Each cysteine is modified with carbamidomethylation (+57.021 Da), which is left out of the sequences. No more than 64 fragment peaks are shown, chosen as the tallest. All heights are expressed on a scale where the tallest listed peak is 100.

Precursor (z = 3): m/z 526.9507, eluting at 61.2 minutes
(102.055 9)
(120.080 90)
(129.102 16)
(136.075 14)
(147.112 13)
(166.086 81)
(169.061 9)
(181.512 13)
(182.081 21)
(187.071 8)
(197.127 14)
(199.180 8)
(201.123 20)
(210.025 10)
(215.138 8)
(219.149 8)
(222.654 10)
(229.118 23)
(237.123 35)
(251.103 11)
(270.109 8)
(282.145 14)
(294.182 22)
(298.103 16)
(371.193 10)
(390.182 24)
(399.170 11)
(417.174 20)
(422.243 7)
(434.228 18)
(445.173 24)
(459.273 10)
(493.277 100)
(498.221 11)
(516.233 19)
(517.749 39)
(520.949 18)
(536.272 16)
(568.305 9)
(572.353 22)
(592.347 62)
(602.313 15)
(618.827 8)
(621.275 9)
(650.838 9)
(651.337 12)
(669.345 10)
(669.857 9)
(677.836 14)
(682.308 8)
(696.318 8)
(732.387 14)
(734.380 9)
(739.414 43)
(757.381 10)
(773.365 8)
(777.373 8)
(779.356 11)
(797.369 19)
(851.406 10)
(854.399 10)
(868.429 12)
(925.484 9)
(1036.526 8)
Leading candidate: QLTTVGKFEEAVEK
ID confidence: moderate, 70%
Measured neutral mass: 1577.830 Da
Marked peaks:
147.112 y1 +K
851.406 y7
1036.526 y9 +GK
568.305 y10 2+ +V
618.827 y11 2+ +T
669.345 y12 2+ +T
129.102 y1-H2O
520.949 precursor-H2O 3+
102.055 imm E
120.080 imm F

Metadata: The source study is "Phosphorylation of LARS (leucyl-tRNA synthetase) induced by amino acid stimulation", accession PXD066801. Sample: Homo sapiens. Sample conditions: strain: HEK293T; material: cells; genotype: overexpression of FLAG-tagged LARS; extract: anti-FLAG affinity purification, in-gel digest of LARS band. Proteolysis was carried out with trypsin. Spectra were acquired on Orbitrap Eclipse.